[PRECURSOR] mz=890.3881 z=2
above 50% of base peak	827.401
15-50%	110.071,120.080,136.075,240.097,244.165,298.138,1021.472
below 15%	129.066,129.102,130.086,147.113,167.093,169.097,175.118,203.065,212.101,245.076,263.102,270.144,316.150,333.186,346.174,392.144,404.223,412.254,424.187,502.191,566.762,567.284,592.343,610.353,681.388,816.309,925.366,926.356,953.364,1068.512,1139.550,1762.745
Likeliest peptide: (pyro)-QQFDEQGHPYYASAR (confident)
Formula: C79H106N22O26 | Theoretical neutral mass: 1778.7649 Da | Precursor mass error: -1.8 ppm | Intensity explained: 65% | Bonds covered: 9 of 14 | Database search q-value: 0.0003 | Measured neutral mass: 1778.762 Da
Matched peaks:
- y7, 827.401
- imm. F, 120.080
- imm. Y, 136.075
- imm. H, 110.071
- y9, 1021.472
- b2, 240.097
- b4, 502.191
- b8, 953.364
- y1, 175.118
- y5, 567.284
- y4, 404.223
- int. FD, 263.102
- b7, 816.309
- int. DE, 245.076
- y3, 333.186
- y10-NH3++, 566.762
- int. FDE, 392.144
- a2, 212.101
- int. PYY, 424.187

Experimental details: Proteins were digested with trypsin. Recorded on Q Exactive. Peaks come from MaxQuant's processed lists, in which most multiply charged fragments are given as 1+.